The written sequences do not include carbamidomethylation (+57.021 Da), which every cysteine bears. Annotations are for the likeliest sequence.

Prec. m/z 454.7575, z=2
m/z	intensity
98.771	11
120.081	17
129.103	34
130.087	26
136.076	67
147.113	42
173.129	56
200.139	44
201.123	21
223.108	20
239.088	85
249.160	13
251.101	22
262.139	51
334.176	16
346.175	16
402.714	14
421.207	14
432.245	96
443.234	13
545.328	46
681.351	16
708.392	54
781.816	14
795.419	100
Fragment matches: y1 +K (147.113), y2 +D (262.139), y4 +GL (432.245), y5 +I (545.328), y6 +Y (708.392), y7 +S (795.419), b2 +IS (201.123), y1-H2O (129.103), y1-NH3 (130.087), b3-H2O (346.175), a2 (173.129), internal SY-CO (223.108), internal SY (251.101), internal YIG (334.176), internal SYIG (421.207), imm(Y) (136.076)
Peptide call: ISYIGLDK
Match confidence: 99%
Also possible: none
PTMs: none
Formula: C42H69N9O13
Calculated mass: 907.5015 Da
Mass error: -1.1 ppm
Explained intensity: 75%
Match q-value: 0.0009
Neutral mass: 907.500 Da
Stretches of unproven order: G5-L6

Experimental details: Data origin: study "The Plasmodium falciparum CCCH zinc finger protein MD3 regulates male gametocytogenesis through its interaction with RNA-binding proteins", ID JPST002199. Conditions of this sample: organism: Plasmodium falciparum. Cleaved with trypsin. Fragmentation type: HCD.